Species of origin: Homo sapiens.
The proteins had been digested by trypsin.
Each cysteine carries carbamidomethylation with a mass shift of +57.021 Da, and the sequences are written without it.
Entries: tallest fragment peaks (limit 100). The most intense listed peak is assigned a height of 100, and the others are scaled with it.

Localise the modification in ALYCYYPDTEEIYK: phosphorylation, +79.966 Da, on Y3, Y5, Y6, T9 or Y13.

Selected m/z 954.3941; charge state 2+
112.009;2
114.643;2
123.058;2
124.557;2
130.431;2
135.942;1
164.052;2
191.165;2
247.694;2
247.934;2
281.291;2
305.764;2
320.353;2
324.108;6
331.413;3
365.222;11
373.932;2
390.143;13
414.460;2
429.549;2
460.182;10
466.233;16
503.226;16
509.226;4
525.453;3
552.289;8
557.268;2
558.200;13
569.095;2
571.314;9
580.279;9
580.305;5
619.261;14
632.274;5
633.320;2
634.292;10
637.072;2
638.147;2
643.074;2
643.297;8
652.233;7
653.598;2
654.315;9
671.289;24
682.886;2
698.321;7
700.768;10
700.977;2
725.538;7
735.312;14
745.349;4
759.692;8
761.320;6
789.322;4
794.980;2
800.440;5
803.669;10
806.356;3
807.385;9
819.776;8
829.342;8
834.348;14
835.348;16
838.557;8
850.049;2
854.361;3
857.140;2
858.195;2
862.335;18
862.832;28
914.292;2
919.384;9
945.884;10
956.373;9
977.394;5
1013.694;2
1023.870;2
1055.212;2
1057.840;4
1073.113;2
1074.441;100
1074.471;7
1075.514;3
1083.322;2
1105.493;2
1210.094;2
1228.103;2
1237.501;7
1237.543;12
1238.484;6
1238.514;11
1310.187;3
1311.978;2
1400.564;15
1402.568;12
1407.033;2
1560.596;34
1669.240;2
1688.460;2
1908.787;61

y_2 at 390.143, y_3 at 503.226 and y_5 at 761.320 can be matched with the modification on Y13, but not with it on T9. Ion evidence (y_3 at 503.226, b_6 at 834.348 and y_8 at 1074.441) fits Y13, not Y6. The fragment evidence, y_3 at 503.226, b_5 at 671.289 and y_8 at 1074.441, agrees with Y13 but not with Y5. Assigned site Y13: ALYCYYPDTEEIY[+79.9663]K.

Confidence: 0.99
Fragment assignments:
390.143	y_2
503.226	y_3
619.261	y_9^2
632.274	y_4
671.289	b_5
761.320	y_5
806.356	a_6
834.348	b_6
862.335	y_12^2
862.832	y_12^2 iso1
945.884	precursor-NH3^2
977.394	y_7
1074.441	y_8
1237.501	y_9
1400.564	y_10
1560.596	y_11